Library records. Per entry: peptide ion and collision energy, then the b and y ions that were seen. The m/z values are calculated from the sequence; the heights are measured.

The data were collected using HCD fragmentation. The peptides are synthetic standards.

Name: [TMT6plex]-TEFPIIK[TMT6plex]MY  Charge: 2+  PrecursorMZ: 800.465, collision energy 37
331.218:0.29 "b1"
460.260:1.00 "b2"
607.329:0.75 "b3"
644.407:0.35 "b7++"
670.380:0.44 "y3"
704.382:0.19 "b4"
709.928:0.14 "b8++"
783.464:0.34 "y4"
817.466:0.45 "b5"
896.548:0.08 "y5"
930.550:0.29 "b6"
993.600:0.65 "y6"
1140.669:0.18 "y7"
1269.711:0.08 "y8"

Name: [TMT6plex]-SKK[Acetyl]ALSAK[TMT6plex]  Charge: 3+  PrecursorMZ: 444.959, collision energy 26
267.676:0.03 "y3++"
308.205:0.81 "b3++"
324.218:0.04 "y4++"
343.724:0.43 "b4++"
376.276:0.35 "y1"
400.266:0.21 "b5++"
443.782:0.10 "b6++"
444.789:0.21 "y6++"
445.297:0.77 "b2"
447.313:0.46 "y2"
479.300:0.01 "b7++"
534.345:1.00 "y3"
615.403:0.11 "b3"
647.429:0.42 "y4"
686.440:0.20 "b4"
718.466:0.14 "y5"
799.524:0.02 "b5"

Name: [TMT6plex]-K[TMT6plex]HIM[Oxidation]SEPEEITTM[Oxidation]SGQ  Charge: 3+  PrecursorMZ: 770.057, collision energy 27
147.076:0.36 "y1"
204.098:0.21 "y2"
291.130:0.33 "y3"
419.289:0.02 "b3++"
438.165:0.24 "y4"
492.807:0.03 "b4++"
539.213:0.19 "y5"
587.428:0.02 "b1"
600.844:0.22 "b6++"
640.261:0.15 "y6"
713.892:0.19 "b8++"
724.487:0.01 "b2"
753.345:0.03 "y7"
778.413:0.92 "b9++"
834.955:1.00 "b10++"
837.571:0.02 "b3"
885.479:0.59 "b11++"
936.003:0.20 "b12++"
1009.521:0.20 "b13++"
1053.037:0.08 "b14++"
1081.547:0.11 "b15++"
1108.483:0.01 "y10"
1200.681:0.05 "b6"

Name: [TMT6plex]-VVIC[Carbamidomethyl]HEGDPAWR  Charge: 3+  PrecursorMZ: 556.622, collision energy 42
175.119:0.21 "y1"
265.148:0.01 "y4++"
329.239:0.29 "b1"
361.198:0.04 "y2"
419.744:0.04 "b5++"
428.307:0.52 "b2"
432.235:0.03 "y3"
512.776:0.02 "b7++"
529.288:1.00 "y4"
541.391:0.42 "b3"
570.289:0.10 "b8++"
618.816:0.01 "b9++"
701.422:0.22 "b4"
830.379:0.06 "y7"
967.438:0.01 "y8"

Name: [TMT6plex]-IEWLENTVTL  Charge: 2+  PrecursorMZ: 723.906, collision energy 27
132.102:0.06 "y1"
233.150:1.00 "y2"
332.218:0.05 "y3"
343.254:0.04 "b1"
472.297:0.08 "b2"
771.460:0.49 "b4"
900.503:0.57 "b5"
1014.546:0.23 "b6"
1115.593:0.41 "b7"
1214.662:0.37 "b8"

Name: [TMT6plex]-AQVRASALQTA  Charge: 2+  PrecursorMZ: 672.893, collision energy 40
191.103:0.43 "y2"
301.207:0.26 "b1"
319.161:0.05 "y3"
378.240:0.05 "b5++"
421.756:0.20 "b6++"
429.266:0.42 "b2"
457.274:0.46 "b7++"
513.817:0.45 "b8++"
528.334:0.29 "b3"
577.846:1.00 "b9++"
628.370:0.21 "b10++"
684.435:0.05 "b4"
817.453:0.05 "y8"
842.505:0.08 "b6"
913.542:0.20 "b7"
916.521:0.09 "y9"
1026.626:0.23 "b8"
1044.580:0.13 "y10"
1154.684:0.09 "b9"

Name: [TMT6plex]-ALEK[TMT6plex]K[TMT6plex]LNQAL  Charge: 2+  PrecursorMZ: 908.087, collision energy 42
132.102:0.04 "y1"
301.207:1.00 "b1"
414.291:0.43 "b2"
543.334:0.58 "b3"
629.429:0.49 "b5++"
636.924:0.08 "y7++"
685.971:0.21 "b6++"
701.445:0.03 "y8++"
742.992:0.70 "b7++"
757.987:0.06 "y9++"
807.021:0.39 "b8++"
842.540:0.10 "b9++"
900.592:0.35 "b4"
915.582:0.20 "y6"
1257.850:0.04 "b5"
1272.840:0.10 "y7"
1514.967:0.04 "y9"

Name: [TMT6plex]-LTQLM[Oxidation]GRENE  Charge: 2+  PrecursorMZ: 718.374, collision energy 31
148.060:0.05 "y1"
262.103:0.15 "y2"
343.254:1.00 "b1"
391.146:0.05 "y3"
444.302:0.35 "b2"
523.305:0.20 "b7++"
547.247:0.04 "y4"
572.361:0.46 "b3"
587.826:0.17 "b8++"
604.269:0.22 "y5"
644.848:0.70 "b9++"
685.445:0.49 "b4"
751.304:0.07 "y6"
832.480:0.17 "b5"
864.388:0.06 "y7"
889.501:0.04 "b6"
992.447:0.08 "y8"
1093.494:0.16 "y9"

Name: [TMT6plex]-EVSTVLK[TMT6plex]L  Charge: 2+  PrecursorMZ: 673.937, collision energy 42
359.213:1.00 "b1"
458.281:0.40 "b2"
489.360:0.41 "y2"
545.313:0.30 "b3"
602.444:0.30 "y3"
608.389:0.10 "b7++"
646.361:0.51 "b4"
701.512:0.11 "y4"
745.429:0.43 "b5"
802.560:0.09 "y5"
858.513:0.21 "b6"
889.592:0.15 "y6"
988.660:0.11 "y7"